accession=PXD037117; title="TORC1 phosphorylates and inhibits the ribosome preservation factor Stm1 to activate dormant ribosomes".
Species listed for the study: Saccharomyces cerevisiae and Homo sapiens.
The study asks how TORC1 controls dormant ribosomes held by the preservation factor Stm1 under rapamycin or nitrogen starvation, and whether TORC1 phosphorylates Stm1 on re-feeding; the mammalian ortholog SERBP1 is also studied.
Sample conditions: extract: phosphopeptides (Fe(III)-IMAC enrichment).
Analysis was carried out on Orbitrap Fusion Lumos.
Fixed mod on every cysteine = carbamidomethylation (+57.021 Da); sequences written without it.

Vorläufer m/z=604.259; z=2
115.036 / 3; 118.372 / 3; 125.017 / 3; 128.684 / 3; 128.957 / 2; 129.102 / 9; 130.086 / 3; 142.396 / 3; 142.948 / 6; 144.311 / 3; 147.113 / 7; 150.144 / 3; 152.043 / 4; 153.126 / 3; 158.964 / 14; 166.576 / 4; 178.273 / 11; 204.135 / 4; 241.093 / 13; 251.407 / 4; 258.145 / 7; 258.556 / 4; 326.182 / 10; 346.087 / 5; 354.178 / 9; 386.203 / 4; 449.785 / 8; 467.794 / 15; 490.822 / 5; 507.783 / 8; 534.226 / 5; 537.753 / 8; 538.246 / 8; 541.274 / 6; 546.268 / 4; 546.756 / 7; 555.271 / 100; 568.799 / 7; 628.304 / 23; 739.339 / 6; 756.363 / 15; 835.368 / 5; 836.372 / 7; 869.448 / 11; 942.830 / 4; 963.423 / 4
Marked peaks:
ion	m/z
y1	147.113
y4	541.274
y5	628.304
y6	756.363
y7	869.448
y1-H2O	129.102
y1-NH3	130.086
y2-NH3	258.145
y3-H2O	386.203
y6-NH3	739.339
b3-H3PO4	241.093
b4-H3PO4	354.178
b8-H3PO4	835.368
b9-H3PO4	963.423
precursor-H3PO4++	555.271
Rank 1: GS(+79.97)NLQSHEQK
Match confidence: very high
Chemical formula: C45H75N16O21P | Stretches of unproven order: G1-N3, H7-Q9